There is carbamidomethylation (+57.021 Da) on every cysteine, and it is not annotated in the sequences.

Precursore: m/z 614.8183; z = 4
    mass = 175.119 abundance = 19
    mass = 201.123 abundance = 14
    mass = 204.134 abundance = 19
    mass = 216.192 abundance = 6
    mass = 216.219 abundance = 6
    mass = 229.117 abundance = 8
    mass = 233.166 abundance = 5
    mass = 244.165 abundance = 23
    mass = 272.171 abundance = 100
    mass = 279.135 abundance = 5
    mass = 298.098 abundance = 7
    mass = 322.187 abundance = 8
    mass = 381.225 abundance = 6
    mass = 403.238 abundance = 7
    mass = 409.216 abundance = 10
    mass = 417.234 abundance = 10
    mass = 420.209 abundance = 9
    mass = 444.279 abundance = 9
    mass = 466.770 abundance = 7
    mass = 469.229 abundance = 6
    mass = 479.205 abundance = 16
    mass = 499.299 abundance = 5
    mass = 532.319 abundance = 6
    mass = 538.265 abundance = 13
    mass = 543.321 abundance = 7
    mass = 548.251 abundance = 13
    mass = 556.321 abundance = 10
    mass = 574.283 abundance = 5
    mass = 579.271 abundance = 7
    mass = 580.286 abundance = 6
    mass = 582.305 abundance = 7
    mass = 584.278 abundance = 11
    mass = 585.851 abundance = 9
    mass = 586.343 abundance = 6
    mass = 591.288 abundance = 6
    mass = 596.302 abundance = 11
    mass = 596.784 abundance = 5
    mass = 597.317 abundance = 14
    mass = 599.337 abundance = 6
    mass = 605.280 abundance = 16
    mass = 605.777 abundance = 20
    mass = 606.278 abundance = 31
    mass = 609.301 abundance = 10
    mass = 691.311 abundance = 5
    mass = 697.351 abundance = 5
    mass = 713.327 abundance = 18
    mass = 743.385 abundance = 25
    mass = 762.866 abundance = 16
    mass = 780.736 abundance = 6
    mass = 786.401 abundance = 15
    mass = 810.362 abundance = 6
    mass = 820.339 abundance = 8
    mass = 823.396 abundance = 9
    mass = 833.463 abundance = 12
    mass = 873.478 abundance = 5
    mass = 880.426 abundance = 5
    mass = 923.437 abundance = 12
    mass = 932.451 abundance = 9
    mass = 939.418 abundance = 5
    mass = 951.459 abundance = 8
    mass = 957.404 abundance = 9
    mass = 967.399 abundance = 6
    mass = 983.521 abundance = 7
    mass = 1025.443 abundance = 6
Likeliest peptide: VETLRPHVVGSGGTDKDKEEFR
Probability correct: 90%
Modified residues: none
Elemental formula: C105H170N32O36
Calculated monoisotopic mass: 2455.2455 Da
Explained intensity: 24%
Cleavages seen: 9 of 21
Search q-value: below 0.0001
Order taken from the database: T3-H7, G10-G13, T14-K16, D17-E20
Identified fragments:
  175.119 y1+
  201.123 a2+
  229.117 b2+
  322.187 y2+
  417.234 b7++
  466.770 b8++
  584.278 y9++
  713.327 y13++
  743.385 y20+++
  762.866 y14++
  786.401 y21+++
  823.396 y6+
  833.463 b7+

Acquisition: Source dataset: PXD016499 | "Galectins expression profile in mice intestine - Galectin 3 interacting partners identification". Sample: Mus musculus. The sample: strain: C57BL/6; material: jejunum enterocytes. The peptides come from proteins digested with trypsin. Fragmentation | HCD.